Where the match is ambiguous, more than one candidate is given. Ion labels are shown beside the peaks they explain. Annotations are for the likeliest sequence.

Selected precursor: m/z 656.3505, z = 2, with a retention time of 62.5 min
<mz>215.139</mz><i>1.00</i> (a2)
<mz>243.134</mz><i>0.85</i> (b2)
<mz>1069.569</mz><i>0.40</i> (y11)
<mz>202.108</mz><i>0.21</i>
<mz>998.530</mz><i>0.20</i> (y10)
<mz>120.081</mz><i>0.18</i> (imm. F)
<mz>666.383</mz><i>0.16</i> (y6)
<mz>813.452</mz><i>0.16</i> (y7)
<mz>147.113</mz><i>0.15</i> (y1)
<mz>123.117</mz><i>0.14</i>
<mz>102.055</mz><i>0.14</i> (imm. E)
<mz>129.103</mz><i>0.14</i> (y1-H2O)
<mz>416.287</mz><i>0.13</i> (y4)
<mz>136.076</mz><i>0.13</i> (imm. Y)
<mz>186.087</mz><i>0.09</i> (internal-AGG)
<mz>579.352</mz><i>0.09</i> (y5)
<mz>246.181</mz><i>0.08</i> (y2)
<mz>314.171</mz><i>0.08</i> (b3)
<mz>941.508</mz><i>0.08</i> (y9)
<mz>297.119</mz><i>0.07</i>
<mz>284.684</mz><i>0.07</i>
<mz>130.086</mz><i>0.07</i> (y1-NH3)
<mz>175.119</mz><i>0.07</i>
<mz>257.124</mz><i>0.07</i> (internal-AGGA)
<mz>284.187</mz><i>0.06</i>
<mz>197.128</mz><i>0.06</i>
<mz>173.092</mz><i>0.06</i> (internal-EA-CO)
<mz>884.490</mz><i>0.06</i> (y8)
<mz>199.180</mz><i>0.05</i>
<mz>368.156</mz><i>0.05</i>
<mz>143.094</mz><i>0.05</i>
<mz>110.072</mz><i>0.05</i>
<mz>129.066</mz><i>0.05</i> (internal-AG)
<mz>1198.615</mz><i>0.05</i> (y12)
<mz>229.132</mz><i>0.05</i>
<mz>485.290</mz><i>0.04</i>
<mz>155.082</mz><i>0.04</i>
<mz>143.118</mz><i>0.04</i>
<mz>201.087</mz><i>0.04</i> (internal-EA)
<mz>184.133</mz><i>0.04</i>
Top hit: LEAGGAFSYGLVK, probability 99%
Modified residues: none | Formula: C61H94N14O18 | Theoretical neutral mass: 1310.6871 Da | Intensity explained: 80% | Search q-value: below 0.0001 | Source protein: non-specific serine/threonine protein kinase (Esi_0060_0082, D8LQT3)

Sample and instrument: Derived from Ectocarpus siliculosus. Conditions of this sample: strain: Ec32; material: histones from isolated nuclei; extract: acid-extracted histones, SDS-PAGE gel band, protease digest. The proteins had been digested by trypsin. For these measurements the instrument was Q Exactive HF-X and fragmentation was done by HCD.